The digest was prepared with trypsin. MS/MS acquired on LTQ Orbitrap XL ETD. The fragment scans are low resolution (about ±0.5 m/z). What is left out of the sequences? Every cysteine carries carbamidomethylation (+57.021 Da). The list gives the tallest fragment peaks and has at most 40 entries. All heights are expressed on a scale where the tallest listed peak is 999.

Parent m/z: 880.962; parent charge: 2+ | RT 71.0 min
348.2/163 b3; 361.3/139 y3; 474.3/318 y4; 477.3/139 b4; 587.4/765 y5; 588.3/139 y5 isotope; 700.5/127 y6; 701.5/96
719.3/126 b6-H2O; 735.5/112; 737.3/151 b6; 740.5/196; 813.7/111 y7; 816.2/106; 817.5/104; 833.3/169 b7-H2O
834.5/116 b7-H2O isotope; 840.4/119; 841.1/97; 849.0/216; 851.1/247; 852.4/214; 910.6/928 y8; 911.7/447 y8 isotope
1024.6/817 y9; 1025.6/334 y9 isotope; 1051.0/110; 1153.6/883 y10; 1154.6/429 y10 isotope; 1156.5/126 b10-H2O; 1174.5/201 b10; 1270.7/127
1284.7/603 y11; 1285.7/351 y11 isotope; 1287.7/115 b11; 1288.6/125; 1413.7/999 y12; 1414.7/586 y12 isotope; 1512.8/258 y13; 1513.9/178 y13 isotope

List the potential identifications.
M[+15.9949]TVEMENPLILLVDK, 99%

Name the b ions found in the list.
b3, b4, b6, b10 and b11.

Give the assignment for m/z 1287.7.
m/z 1287.7 is labelled b11, which refers to the first 11 residues (MTVEMENPLIL), charge 1+.

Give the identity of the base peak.
m/z 1413.7 is identified as y12, representing the last 12 residues (EMENPLILLVDK), charge 1+.

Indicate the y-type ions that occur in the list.
y3, y4, y5, y6, y7, y8, y9, y10, y11, y12 and y13.